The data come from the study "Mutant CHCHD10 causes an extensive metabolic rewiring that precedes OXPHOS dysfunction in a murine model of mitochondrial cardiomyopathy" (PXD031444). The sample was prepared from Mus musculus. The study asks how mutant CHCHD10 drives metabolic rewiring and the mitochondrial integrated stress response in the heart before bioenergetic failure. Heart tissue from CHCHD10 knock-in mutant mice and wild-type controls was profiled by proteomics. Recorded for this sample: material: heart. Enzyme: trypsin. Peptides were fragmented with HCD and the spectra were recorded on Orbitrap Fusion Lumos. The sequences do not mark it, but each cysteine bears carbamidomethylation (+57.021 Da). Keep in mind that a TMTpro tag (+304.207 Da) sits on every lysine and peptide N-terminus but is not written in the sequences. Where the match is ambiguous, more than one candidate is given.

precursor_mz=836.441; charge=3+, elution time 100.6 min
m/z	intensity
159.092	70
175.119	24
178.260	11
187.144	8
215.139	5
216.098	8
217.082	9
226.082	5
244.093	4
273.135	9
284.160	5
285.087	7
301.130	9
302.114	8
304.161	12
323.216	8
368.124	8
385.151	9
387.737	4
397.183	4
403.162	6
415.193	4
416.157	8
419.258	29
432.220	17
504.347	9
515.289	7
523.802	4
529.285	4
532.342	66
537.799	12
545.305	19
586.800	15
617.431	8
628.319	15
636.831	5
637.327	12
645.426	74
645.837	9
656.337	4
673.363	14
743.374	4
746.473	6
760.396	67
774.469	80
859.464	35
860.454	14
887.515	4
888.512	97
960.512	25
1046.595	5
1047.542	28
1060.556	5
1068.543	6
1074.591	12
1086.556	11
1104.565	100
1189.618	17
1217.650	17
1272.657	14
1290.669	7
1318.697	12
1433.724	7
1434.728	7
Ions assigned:
175.119	y1
304.161	y2
432.220	y3
545.305	y4
673.363	y5
760.396	y6
859.464	y7
960.512	y8
1047.542	y9
1104.565	y10
1217.650	y11
1318.697	y12
1433.724	y13
419.258	b1
532.342	b2
645.426	b3
774.469	b4
888.512	b5
1074.591	b6
1189.618	b7
1290.669	b8
415.193	y3-NH3
656.337	y5-NH3
743.374	y6-NH3
1086.556	y10-H2O
1272.657	b8-H2O
504.347	a2
617.431	a3
746.473	a4
1046.595	a6
187.144	internal TL-CO
215.139	internal TL
216.098	internal SQ
217.082	internal DT
226.082	internal EN-H2O
244.093	internal EN
273.135	internal NW-CO
301.130	internal NW
302.114	internal WD
385.151	internal WDT-H2O
403.162	internal WDT
416.157	internal NWD
159.092	immonium W
1434.728	y13 13C
Rank 1: NLLENWDTLGSTVSQLQER [almost certain]
Calculated monoisotopic mass: 2506.2988 Da; Explained intensity: 86%; Cleavages seen: 18 of 18; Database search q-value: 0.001; Source protein: Apolipoprotein A-I (Apoa1, Q00623); Taxon: Mus musculus; Peptide ends: one end was not made by the enzyme; Order not shown by the fragments: none